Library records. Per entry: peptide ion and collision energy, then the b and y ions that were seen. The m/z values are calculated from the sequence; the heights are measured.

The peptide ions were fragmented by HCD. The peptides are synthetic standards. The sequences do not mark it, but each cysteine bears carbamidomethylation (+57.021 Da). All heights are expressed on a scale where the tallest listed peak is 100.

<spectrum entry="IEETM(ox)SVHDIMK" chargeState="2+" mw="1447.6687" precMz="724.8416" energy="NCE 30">
<mass_to_charge>243.1339 147.1128 643.3232 976.4590 1206.5493 668.2996 829.4236 278.1533 539.2570 1077.5067 372.1765 603.7783 742.3916 1171.5299</mass_to_charge>
<abundance>100 75 75 62 62 50 50 38 38 38 12 12 12 12</abundance>
<annotation>"b2" "y1" "y5" "y8" "y10" "y11++" "y7" "y2" "y9++" "y9" "b3" "y10++" "y6" "b10"</annotation>
</spectrum>

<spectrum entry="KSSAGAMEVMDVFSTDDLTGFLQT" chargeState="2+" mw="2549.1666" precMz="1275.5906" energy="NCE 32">
<mass_to_charge>248.1241 762.3451 861.4135 1206.5493 633.3025 1107.4810 361.2082 992.4540 502.2620 1353.6177 993.4452 666.3457 886.3793 374.2034 603.7783 120.0655 565.2980 1021.9559 216.1343 431.2249 508.2766 677.3125 720.8285 303.1663 942.9213 1095.4901 1440.6498 771.3524 828.8658</mass_to_charge>
<abundance>100 77 75 56 48 48 41 39 36 28 24 21 21 15 13 9 8 8 7 7 7 7 7 5 5 5 5 3 3</abundance>
<annotation>"y2" "b8" "b9" "b12" "b7" "b11" "y3" "b10" "b6" "b13" "b19++" "y6" "b17++" "b4" "b12++" "y1" "y5" "b20++" "b2" "b5" "y4" "b13++" "b14++" "b3" "b18++" "b21++" "b14" "b15++" "b16++"</annotation>
</spectrum>

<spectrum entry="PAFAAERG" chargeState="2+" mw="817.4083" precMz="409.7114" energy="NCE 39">
<mass_to_charge>650.3256 721.3628 169.0972 503.2572 432.2201 232.1404 361.1830 316.1656</mass_to_charge>
<abundance>100 98 79 58 29 25 10 9</abundance>
<annotation>"y6" "y7" "b2" "y5" "y4" "y2" "y3" "b3"</annotation>
</spectrum>

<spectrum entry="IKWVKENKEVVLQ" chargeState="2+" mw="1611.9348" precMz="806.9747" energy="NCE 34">
<mass_to_charge>147.0764 260.1605 428.2656 242.1863 627.8639 677.3981 1353.7889 578.3297 1254.7205 1086.6154 1185.6837 527.3340 1155.6521 898.5145 733.9401 1026.6095 1371.7631 784.4716 958.5204 655.4290 1466.8729 715.4349 686.3852 750.4327 829.4778</mass_to_charge>
<abundance>100 73 51 49 28 24 20 18 18 16 10 9 9 8 7 7 7 6 6 5 5 4 3 3 3</abundance>
<annotation>"y1" "y2" "b3" "b2" "b10++" "b11++" "b11" "b9++" "b10" "y9" "y10" "b4" "b9" "b7" "b12++" "b8" "y11" "b6" "y8" "b5" "b12" "y6" "y11++" "y12++" "y7"</annotation>
</spectrum>

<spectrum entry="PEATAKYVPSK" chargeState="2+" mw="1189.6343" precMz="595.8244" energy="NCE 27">
<mass_to_charge>331.1976 860.4512 964.5462 227.1026 482.7767 298.1397 893.5091 547.2980 792.4614 147.1128 721.4243 593.3293 761.3828 1093.5887 598.3195 234.1448 399.1874 430.2660 470.2245 1044.5360 479.2556 522.7717 957.5040 447.2582</mass_to_charge>
<abundance>100 71 63 50 43 29 29 26 20 18 17 16 15 15 14 12 12 11 10 9 5 4 4 1</abundance>
<annotation>"y3" "b8" "y9" "b2" "y9++" "b3" "y8" "y10++" "y7" "y1" "y6" "y5" "b7" "y10" "b6" "y2" "b4" "y4" "b5" "b10" "b9++" "b10++" "b9" "y8++"</annotation>
</spectrum>

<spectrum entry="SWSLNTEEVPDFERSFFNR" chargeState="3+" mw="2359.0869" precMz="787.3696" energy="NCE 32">
<mass_to_charge>1043.9951 943.9370 274.1186 551.7751 886.9156 657.8149 836.3917 771.8704 707.3491 1000.4791 361.1506 175.1190 1036.4734 670.3307 1102.5428 413.7196 609.2885 826.4318 583.2987 1314.6226 289.1619 436.2303 478.2408 588.2776 955.4744 1217.5698</mass_to_charge>
<abundance>100 81 67 62 55 53 42 40 39 34 26 14 8 7 7 5 4 4 3 3 2 2 1 1 1 1</abundance>
<annotation>"y17++" "y15++" "b2" "y8++" "y14++" "y10++" "y13++" "y12++" "y11++" "y16++" "b3" "y1" "b17++" "y5" "y8" "y6++" "y9++" "y6" "y4" "y10" "y2" "y3" "y7++" "b5" "y7" "y9"</annotation>
</spectrum>

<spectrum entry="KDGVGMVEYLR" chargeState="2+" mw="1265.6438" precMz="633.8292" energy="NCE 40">
<mass_to_charge>867.4393 175.1190 1023.5292 1138.5562 451.2664 244.1292 679.3774 810.4178 580.3090 288.2030 966.5077 301.1506 400.2191 588.2810 816.3920</mass_to_charge>
<abundance>100 85 70 56 34 28 21 19 16 15 12 11 4 3 3</abundance>
<annotation>"y7" "y1" "y9" "y10" "y3" "b2" "y5" "y6" "y4" "y2" "y8" "b3" "b4" "b6" "b8"</annotation>
</spectrum>

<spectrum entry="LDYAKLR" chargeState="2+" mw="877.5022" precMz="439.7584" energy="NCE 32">
<mass_to_charge>650.3984 765.4254 487.3351 325.7029 416.2980 383.2163 229.1183 175.1190 288.2030 392.1816 244.1712 591.3137 704.3978</mass_to_charge>
<abundance>100 96 85 48 41 33 25 22 15 5 4 3 2</abundance>
<annotation>"y5" "y6" "y4" "y5++" "y3" "y6++" "b2" "y1" "y2" "b3" "y4++" "b5" "b6"</annotation>
</spectrum>

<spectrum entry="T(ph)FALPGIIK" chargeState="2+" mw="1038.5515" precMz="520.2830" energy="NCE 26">
<mass_to_charge>711.4763 640.4392 527.3552 858.5447 429.7760 400.1268 147.1128 260.1969 329.0897</mass_to_charge>
<abundance>100 69 64 56 30 8 7 5 4</abundance>
<annotation>"y7" "y6" "y5" "y8" "y8++" "b3" "y1" "y2" "b2"</annotation>
</spectrum>

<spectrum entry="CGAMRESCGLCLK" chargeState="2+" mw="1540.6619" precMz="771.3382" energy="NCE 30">
<mass_to_charge>1122.4489 1282.4795 420.2275 147.1128 260.1969 1395.5636 289.0965 505.1861 1009.3648 561.7281 641.7434 792.3127 966.4383 837.3958 218.0594</mass_to_charge>
<abundance>100 61 60 56 55 38 29 29 25 21 13 13 13 10 7</abundance>
<annotation>"b10" "b11" "y3" "y1" "y2" "b12" "b3" "b9++" "b9" "b10++" "b11++" "b7" "y8" "y7" "b2"</annotation>
</spectrum>

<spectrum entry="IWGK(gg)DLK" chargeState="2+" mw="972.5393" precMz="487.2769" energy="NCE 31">
<mass_to_charge>674.3832 860.4625 260.1969 300.1707 617.3617 147.1128 430.7349 375.2238 714.3569 827.4410</mass_to_charge>
<abundance>100 65 16 13 10 9 9 7 7 1</abundance>
<annotation>"y5" "y6" "y2" "b2" "y4" "y1" "y6++" "y3" "b5" "b6"</annotation>
</spectrum>

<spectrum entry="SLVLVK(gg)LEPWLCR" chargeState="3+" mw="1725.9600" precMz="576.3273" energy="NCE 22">
<mass_to_charge>763.9292 731.3657 714.3950 366.1865 657.8530 201.1234 300.1918 608.3188 996.6088 413.2758 512.3442 498.8080 860.4083 973.4924 448.2337 634.3130 867.5662 335.1496 754.4822 430.7078 175.1190 487.2498 1215.6302</mass_to_charge>
<abundance>100 68 64 61 42 41 26 24 15 12 10 8 7 7 6 6 5 4 4 3 2 2 1</abundance>
<annotation>"y11++" "y5" "y10++" "y5++" "y9++" "b2" "b3" "y8++" "b8" "b4" "b5" "b8++" "y6" "y7" "y3" "y4" "b7" "y2" "b6" "y6++" "y1" "y7++" "y8"</annotation>
</spectrum>